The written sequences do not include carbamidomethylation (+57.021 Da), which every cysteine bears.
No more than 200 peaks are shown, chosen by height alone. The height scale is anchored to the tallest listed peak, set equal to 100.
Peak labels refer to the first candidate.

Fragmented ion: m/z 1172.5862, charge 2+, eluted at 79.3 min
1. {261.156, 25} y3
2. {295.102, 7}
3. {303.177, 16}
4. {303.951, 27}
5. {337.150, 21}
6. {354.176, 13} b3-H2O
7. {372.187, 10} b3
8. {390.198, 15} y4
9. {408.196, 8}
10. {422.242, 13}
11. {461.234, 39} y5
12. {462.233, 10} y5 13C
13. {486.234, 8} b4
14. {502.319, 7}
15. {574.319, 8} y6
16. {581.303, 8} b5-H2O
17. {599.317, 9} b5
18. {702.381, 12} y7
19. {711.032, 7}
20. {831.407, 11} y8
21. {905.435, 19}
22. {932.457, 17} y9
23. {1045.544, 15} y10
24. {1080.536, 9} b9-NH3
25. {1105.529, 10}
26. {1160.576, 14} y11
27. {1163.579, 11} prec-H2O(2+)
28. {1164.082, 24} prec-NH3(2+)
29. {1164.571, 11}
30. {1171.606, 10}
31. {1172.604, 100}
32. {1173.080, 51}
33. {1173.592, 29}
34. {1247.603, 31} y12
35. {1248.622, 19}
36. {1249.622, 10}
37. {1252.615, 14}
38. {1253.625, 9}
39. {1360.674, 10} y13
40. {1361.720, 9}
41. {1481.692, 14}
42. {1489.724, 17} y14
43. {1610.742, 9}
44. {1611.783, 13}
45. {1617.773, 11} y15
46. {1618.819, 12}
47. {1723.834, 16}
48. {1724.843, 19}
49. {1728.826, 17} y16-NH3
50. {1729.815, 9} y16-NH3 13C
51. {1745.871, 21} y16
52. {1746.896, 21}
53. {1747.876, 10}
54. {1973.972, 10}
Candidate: ENKNLQQEISDLTEQIAEGGK
ID confidence: very strong
Mass error: +1.0 ppm
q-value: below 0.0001
Measured neutral mass: 2343.158 Da

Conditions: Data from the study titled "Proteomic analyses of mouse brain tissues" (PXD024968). This sample is of Mus musculus origin. Protein cleavage by trypsin. The peptide ions were fragmented by HCD; the mass spectrometer was Q Exactive HF.